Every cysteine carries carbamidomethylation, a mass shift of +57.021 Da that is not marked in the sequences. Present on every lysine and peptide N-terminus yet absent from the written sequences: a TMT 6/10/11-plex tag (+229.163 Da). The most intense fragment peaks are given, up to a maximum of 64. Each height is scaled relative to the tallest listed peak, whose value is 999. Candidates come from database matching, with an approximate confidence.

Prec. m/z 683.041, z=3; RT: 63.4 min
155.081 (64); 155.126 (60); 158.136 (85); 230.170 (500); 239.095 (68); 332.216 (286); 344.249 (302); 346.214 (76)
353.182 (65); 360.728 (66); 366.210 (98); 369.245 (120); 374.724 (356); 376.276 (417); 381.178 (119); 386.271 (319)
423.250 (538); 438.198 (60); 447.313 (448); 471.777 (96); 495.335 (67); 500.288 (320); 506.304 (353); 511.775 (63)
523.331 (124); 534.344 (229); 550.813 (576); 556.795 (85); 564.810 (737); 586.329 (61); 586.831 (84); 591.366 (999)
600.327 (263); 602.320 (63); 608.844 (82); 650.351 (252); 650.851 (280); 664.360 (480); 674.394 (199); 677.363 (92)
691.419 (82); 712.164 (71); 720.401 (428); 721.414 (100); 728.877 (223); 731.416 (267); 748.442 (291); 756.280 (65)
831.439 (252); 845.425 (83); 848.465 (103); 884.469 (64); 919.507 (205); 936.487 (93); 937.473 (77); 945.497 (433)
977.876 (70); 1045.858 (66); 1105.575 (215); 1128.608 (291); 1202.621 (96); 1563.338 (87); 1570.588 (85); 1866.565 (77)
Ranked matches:
  RHPAGPPGEAQEGSAK [confident]
Chemical formula: C82[13C]8H145N25[15N]2O27; Share of listed intensity explained: 68%; Cleavages seen: 14 of 15; Protein: LLGL scribble cell polarity complex component 2 (LLGL2, Q6P1M3); Residues: 667-682; Precursor neutral mass: 2046.101 Da; Residues the ladder does not order: P3-A4
Fragment annotation:
155.081 (64) = int GP; 155.126 (60) = ?; 158.136 (85) = ?; 230.170 (500) = tag ion; 239.095 (68) = ?; 332.216 (286) = ?; 344.249 (302) = ?; 346.214 (76) = b4(2+)
353.182 (65) = ?; 360.728 (66) = ?; 366.210 (98) = b5-NH3(2+); 369.245 (120) = ?; 374.724 (356) = b5(2+); 376.276 (417) = y1; 381.178 (119) = int PPGE; 386.271 (319) = b1
423.250 (538) = b6(2+); 438.198 (60) = ?; 447.313 (448) = y2; 471.777 (96) = b7(2+); 495.335 (67) = a2; 500.288 (320) = b8(2+); 506.304 (353) = b2-NH3; 511.775 (63) = ?
523.331 (124) = b2; 534.344 (229) = y3; 550.813 (576) = ?; 556.795 (85) = ?; 564.810 (737) = b9(2+); 586.329 (61) = ?; 586.831 (84) = ?; 591.366 (999) = y4
600.327 (263) = b10(2+); 602.320 (63) = ?; 608.844 (82) = ?; 650.351 (252) = ?; 650.851 (280) = ?; 664.360 (480) = b11(2+); 674.394 (199) = b4-NH3; 677.363 (92) = prec-NH3(3+)
691.419 (82) = b4; 712.164 (71) = ?; 720.401 (428) = y5; 721.414 (100) = ?; 728.877 (223) = b12(2+); 731.416 (267) = b5-NH3; 748.442 (291) = b5; 756.280 (65) = ?
831.439 (252) = ?; 845.425 (83) = ?; 848.465 (103) = y6; 884.469 (64) = ?; 919.507 (205) = y7; 936.487 (93) = ?; 937.473 (77) = ?; 945.497 (433) = ?
977.876 (70) = ?; 1045.858 (66) = ?; 1105.575 (215) = y9; 1128.608 (291) = b9; 1202.621 (96) = y10; 1563.338 (87) = ?; 1570.588 (85) = ?; 1866.565 (77) = ?

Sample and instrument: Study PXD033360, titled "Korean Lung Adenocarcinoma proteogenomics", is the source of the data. The sample under study is from Homo sapiens. The sample: material: lung tissue; clinical group: never-smoker lung adenocarcinoma without EGFR or ALK alteration; extract: tryptic peptides, high-pH reversed-phase fraction, global proteome; fraction: 4. Digestion: trypsin. The fragmentation method was HCD, and the measurements were made on Q Exactive.